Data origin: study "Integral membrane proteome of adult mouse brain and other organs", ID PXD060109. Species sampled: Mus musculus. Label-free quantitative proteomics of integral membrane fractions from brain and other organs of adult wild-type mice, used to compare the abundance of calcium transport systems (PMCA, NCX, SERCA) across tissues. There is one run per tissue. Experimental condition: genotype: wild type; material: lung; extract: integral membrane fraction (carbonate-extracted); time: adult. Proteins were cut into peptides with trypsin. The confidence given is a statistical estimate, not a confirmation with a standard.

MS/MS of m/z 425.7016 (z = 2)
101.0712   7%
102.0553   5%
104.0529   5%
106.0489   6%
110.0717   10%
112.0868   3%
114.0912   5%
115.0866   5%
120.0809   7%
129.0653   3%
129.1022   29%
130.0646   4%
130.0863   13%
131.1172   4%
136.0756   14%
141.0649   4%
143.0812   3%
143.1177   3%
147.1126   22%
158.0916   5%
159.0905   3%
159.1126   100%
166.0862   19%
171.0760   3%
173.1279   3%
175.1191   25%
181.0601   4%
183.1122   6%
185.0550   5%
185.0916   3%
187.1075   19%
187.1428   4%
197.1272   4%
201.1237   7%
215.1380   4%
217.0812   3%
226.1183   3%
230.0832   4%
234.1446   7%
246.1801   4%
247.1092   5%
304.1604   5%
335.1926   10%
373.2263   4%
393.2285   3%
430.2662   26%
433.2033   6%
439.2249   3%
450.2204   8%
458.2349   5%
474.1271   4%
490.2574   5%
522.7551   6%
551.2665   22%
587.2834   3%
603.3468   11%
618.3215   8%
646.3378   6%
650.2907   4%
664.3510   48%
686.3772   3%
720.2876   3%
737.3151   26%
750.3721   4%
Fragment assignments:
m/z 102.0553: E immonium
m/z 104.0529: M immonium
m/z 129.1022: y1-H2O
m/z 130.0863: y1-NH3
m/z 147.1126: y1
m/z 173.1279: a2
m/z 183.1122: b2-H2O
m/z 201.1237: b2
m/z 650.2907: y5
m/z 720.2876: y6-NH3
m/z 737.3151: y6
Hits:
* LSNEEMK (90%)
Share of listed intensity explained: 20% | Source protein: Serine/threonine-protein kinase RIO3 (Riok3, Q9DBU3) | Protein positions: 377-383 | Organism: Mus musculus | Observed mass: 849.389 Da